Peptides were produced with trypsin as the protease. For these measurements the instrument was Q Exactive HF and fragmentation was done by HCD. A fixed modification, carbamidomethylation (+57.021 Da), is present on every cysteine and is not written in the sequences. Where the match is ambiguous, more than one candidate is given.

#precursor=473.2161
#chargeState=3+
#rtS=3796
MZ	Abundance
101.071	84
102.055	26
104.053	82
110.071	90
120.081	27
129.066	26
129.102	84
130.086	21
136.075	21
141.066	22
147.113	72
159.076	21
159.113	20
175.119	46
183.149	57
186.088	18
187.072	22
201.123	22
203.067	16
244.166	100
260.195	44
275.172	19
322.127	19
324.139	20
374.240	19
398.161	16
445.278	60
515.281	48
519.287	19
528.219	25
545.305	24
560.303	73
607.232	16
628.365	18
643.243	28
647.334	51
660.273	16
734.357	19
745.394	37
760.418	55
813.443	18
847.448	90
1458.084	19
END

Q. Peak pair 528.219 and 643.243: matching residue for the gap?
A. The two peaks differ by 115.024; this matches aspartate (D), residue mass 115.027.

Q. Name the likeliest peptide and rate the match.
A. GFHGEDQSDANLK
Posterior probability: 99%

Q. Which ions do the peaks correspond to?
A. y1 at 147.113 | y2 at 260.195 | y3 at 374.240 | y4 at 445.278 | y5 at 560.303 | y6 at 647.334 | b5 at 528.219 | b6 at 643.243 | b6++ at 322.127 | y1-H2O at 129.102 | y1-NH3 at 130.086 | Imm-Q at 101.071 | Imm-E at 102.055 | Imm-H at 110.071 | Imm-F at 120.081

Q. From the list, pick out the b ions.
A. b5 and b6.

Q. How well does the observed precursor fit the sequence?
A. Error -0.4 ppm vs. calculated m/z 473.2163.

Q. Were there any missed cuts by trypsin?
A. None.